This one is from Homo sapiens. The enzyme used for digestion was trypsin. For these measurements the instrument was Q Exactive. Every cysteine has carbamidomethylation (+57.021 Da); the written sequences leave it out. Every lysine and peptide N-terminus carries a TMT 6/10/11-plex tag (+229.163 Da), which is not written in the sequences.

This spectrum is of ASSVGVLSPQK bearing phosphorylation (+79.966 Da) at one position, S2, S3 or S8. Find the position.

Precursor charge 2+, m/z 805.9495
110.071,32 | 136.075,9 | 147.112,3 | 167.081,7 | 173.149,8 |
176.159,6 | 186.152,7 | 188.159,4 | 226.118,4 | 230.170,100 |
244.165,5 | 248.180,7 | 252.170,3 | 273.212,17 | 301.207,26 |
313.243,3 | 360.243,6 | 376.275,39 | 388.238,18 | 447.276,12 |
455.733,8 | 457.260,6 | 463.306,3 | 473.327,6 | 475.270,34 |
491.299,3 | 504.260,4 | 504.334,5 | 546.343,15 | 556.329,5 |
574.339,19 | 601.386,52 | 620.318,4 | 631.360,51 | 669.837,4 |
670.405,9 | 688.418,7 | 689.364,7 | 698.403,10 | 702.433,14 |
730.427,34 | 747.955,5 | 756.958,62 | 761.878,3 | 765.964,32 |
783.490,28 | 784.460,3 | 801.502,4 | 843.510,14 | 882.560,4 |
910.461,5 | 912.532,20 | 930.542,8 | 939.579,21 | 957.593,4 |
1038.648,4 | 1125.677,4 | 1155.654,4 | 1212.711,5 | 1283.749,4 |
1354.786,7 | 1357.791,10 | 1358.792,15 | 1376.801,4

Ion(s) b3 at 475.270, b5 at 631.360 and b6 at 730.427: match for S8, no match for S3. On the basis of b3 at 475.270, b5 at 631.360 and b6 at 730.427, the site that fits is S8, not S2. site: S8 | peptide: ASSVGVLS(ph)PQK.

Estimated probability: 0.99
Matched peaks: y1 376.275; y2 504.334; y3 601.386; b1 301.207; b2 388.238; b3 475.270; b4 574.339; b5 631.360; b6 730.427; b7 843.510; y4-H3PO4 670.405; y5-H3PO4 783.490; y6-H3PO4 882.560; y7-H3PO4 939.579; y8-H3PO4 1038.648; y9-H3PO4 1125.677; y10-H3PO4 1212.711; b3-H2O 457.260; b4-H2O 556.329; b8-H3PO4 912.532; a1 273.212; a2 360.243; a3 447.276; a4 546.343; a6 702.433; precursor-H3PO4(2+) 756.958; internal PQ 226.118; whole tag 230.170